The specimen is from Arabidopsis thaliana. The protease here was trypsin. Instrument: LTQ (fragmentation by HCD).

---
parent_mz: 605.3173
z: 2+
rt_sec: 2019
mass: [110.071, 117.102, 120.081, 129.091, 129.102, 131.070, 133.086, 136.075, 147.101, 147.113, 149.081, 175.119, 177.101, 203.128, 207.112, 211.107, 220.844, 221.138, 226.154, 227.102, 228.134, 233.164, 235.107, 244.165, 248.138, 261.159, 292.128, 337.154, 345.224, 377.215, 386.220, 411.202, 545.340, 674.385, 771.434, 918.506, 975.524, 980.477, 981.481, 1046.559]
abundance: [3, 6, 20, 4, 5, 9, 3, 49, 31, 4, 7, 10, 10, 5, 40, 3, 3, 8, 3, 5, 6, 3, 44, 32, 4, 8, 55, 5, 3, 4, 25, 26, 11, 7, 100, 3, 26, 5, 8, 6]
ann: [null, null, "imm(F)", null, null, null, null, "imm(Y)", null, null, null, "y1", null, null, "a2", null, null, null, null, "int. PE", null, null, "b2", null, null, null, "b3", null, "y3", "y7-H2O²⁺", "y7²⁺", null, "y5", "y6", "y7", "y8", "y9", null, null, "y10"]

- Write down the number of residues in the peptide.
  Length: 11 residues.

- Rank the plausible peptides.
  1. YAGFPETVAVR - 0.99

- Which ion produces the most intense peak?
  The signal at m/z 771.434 corresponds to y7, namely the last 7 residues (PETVAVR), charge 1+.

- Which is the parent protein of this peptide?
  3-ketoacyl-CoA thiolase 2, peroxisomal (PED1, Q56WD9), residues 122 to 132.

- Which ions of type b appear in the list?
  b2 and b3.